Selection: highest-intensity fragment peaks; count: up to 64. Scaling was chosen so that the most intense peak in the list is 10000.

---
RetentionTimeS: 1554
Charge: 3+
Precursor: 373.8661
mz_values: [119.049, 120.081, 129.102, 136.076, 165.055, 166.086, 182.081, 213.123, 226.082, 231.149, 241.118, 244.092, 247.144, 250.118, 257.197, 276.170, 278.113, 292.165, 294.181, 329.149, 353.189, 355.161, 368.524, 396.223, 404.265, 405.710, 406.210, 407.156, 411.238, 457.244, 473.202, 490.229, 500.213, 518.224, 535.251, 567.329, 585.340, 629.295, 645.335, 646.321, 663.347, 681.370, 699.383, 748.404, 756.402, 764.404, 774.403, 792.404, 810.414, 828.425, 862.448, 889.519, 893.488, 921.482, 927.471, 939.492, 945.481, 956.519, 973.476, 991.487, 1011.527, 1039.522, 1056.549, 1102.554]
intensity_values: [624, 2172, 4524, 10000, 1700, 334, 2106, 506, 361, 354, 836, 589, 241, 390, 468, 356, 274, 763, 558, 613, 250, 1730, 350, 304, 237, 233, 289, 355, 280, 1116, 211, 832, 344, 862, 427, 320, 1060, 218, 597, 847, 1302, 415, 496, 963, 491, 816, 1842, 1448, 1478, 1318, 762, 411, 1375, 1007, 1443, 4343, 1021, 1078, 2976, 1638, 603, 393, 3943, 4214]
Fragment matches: 182.08 is y1, 329.15 is y2, 457.24 is y3, 585.34 is y4, 748.40 is y5, 862.45 is y6, 991.49 is y7, 535.25 is b4, 663.35 is b5, 396.22 is b6++, 567.33 is y4-H2O, 973.48 is y7-H2O, 241.12 is b2-NH3, 355.16 is b3-NH3, 518.22 is b4-NH3, 645.34 is b5-H2O, 646.32 is b5-NH3, 921.48 is b7-NH3, 226.08 is internal-EN-H2O, 244.09 is internal-EN, 250.12 is internal-NY-CO, 257.20 is internal-KK, 276.17 is internal-KF, 278.11 is internal-NY, 292.17 is internal-YK, 404.27 is internal-KKF, 406.21 is internal-NYK, 407.16 is internal-ENY, 120.08 is imm(F), 136.08 is imm(Y)
Leading candidate: KENYKKFY
Est. probability: 0.99
Other candidates: none
Molecular formula: C54H78N12O14
Monoisotopic mass: 1118.5760 Da
Backbone bonds with an ion: 7 of 7
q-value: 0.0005
Measured neutral mass: 1118.576 Da
Order not fixed by the main ion series: none

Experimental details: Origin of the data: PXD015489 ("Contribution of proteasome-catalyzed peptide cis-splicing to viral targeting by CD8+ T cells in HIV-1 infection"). Source organism: Homo sapiens. Sample conditions: strain: C8166; material: T cell line cells; treatment: uninfected; extract: HLA class I-bound peptides (W6/32 immunoprecipitation). Which protease was used? None; the peptides were measured undigested. What were the spectra measured on? Orbitrap Fusion Lumos.